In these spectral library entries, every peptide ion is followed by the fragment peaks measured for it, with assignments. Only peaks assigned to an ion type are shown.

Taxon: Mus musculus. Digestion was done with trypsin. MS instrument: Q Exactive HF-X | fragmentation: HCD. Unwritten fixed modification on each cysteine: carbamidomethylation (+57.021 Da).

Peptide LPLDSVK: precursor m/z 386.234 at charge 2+
129.102 149 y1-H2O
130.087 66 y1-NH3
147.113 122 y1
183.150 163 a2
211.144 91 b2
246.182 18 y2
298.140 13 LDS-H2O internal
316.148 17 LDS internal
320.691 10 y6-H2O 2+
326.171 91 PLD internal
329.692 999 y6 2+
333.214 86 y3
413.203 73 PLDS internal
448.241 139 y4
512.272 31 PLDSV internal
543.311 11 y5-H2O
561.325 299 y5
640.367 23 y6-H2O
658.378 581 y6
Reliability: firm, 99%